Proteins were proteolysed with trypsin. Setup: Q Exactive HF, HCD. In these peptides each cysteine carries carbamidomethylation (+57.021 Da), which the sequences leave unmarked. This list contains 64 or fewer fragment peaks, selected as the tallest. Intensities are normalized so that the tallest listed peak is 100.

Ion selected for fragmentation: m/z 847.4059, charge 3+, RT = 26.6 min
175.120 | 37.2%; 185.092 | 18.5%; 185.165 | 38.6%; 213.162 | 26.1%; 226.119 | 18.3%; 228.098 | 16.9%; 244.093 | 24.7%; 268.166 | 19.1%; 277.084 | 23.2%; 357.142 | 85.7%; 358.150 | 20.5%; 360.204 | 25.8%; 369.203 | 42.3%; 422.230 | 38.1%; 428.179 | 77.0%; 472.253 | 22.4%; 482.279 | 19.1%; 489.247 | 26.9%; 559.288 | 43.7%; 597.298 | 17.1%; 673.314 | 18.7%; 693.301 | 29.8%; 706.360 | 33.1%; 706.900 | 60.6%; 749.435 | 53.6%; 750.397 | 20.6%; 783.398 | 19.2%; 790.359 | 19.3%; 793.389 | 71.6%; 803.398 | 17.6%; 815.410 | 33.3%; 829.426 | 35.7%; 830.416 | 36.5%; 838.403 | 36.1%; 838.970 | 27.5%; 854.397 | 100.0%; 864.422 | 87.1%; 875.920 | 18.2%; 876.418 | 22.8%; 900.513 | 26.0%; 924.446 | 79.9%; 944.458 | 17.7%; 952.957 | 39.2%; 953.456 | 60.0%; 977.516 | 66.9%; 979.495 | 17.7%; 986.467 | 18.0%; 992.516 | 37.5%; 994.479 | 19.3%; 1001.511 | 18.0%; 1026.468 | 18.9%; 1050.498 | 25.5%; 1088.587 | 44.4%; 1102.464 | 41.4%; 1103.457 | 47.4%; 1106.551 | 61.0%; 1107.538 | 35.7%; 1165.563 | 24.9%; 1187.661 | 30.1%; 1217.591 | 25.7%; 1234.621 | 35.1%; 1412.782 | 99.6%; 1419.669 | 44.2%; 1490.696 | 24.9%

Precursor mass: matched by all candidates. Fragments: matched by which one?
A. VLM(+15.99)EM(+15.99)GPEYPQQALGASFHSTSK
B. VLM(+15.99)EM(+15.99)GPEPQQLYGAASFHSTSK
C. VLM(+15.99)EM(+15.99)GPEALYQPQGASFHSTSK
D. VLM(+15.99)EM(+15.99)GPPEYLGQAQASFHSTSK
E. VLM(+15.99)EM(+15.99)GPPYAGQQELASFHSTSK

Answer: E
Count of matched b and y ions: 13 for A, 13 for B, 13 for C, 13 for D and 18 for E.

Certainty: near certain, 99%
Peak assignments:
864.422 → y8
924.446 → y17^2
793.389 → y7
977.516 → y9
1106.551 → y10
953.456 → y18^2 isotope
1419.669 → y13
559.288 → y5
952.957 → y18^2
185.165 → a2
422.230 → y4
1234.621 → y11
706.360 → y6
693.301 → b6
489.247 → b4
213.162 → b2
360.204 → b3
1217.591 → y11-NH3
1490.696 → y14
876.418 → y16^2 isotope
790.359 → b7
1026.468 → y19^2
673.314 → y12-NH3^2
875.920 → y16^2
986.467 → b9-CH4SO
944.458 → y18-NH3^2